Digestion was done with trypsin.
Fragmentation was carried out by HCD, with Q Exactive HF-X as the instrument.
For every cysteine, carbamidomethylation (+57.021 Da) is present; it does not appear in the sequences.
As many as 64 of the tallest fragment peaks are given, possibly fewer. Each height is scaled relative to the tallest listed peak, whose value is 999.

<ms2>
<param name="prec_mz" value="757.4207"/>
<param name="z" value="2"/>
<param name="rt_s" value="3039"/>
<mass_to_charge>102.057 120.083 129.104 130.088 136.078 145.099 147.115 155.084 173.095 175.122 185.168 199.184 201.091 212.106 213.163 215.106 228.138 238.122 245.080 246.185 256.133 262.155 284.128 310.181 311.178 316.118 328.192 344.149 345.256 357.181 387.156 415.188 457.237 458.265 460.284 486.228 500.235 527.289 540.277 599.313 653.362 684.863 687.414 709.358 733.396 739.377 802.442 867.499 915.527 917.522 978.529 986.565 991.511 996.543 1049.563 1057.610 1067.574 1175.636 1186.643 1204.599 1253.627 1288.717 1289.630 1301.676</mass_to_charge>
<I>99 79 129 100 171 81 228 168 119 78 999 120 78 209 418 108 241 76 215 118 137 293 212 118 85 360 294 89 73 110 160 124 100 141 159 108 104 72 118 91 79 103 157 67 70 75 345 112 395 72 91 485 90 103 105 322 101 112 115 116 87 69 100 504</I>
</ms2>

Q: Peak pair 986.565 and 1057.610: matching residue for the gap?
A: Spacing 71.045 -> alanine (A), residue mass 71.037.

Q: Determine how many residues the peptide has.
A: A total of 14 residues.

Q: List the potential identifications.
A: IVDEAALDNIDVVK
Probability: 99%

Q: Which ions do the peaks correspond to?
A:
| m/z | ion |
|---|---|
| 185.168 | a2 |
| 1301.676 | y12 |
| 986.565 | y9 |
| 213.163 | b2 |
| 915.527 | y8 |
| 316.118 | int DEA |
| 802.442 | y7 |
| 1057.610 | y10 |
| 328.192 | b3 |
| 228.138 | int NI |
| 147.115 | y1 |
| 245.080 | int DE |
| 387.156 | int DEAA |
| 460.284 | y4 |
| 687.414 | y6 |
| 458.265 | y8^2 |
| 129.104 | y1-H2O |
| 415.188 | int VDEA |
| 173.095 | int EA-CO |
| 310.181 | b3-H2O |
| 246.185 | y2 |
| 1186.643 | y11 |
| 215.106 | int VD |
| 457.237 | b4 |
| 130.088 | y1-NH3 |
| 102.057 | E immonium |
| 599.313 | b6 |
| 344.149 | int VDE |
| 201.091 | int EA |
| 345.256 | y3 |